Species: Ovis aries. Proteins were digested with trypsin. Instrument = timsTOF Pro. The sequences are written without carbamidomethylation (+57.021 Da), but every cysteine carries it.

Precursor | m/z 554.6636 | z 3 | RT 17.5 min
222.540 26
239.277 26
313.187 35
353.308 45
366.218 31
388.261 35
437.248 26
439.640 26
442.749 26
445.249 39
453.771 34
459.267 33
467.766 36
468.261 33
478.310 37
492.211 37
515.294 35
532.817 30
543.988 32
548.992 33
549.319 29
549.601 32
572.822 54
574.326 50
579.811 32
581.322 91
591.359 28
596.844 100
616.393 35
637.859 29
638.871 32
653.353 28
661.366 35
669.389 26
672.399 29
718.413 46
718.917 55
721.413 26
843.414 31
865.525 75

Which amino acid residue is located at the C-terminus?
Lysine, symbol K.

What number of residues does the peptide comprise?
Length: 14 residues.

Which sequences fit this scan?
#1 KVIEQAQHINLLQK [99%]

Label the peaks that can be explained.
388.26 = y3 | 467.77 = b8(2+) | 515.29 = b9-H2O(2+) | 532.82 = y9(2+) | 548.99 = parent-NH3(3+) | 581.32 = b10(2+) | 596.84 = y10(2+) | 637.86 = b11(2+) | 661.37 = y11(2+) | 669.39 = b6 | 865.53 = y7

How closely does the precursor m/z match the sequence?
Computed m/z 554.6614, giving +3.9 ppm error.

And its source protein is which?
Fibrinogen alpha chain (JEQ12_007053, A0A835ZZ97), residues 173 to 186 (not unique: other genes encoding it, 1).

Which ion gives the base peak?
The ion y10(2+) gives the peak at m/z 596.844; it corresponds to the last 10 residues (QAQHINLLQK), charge 2+.

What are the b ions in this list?
b6, b8, b10 and b11.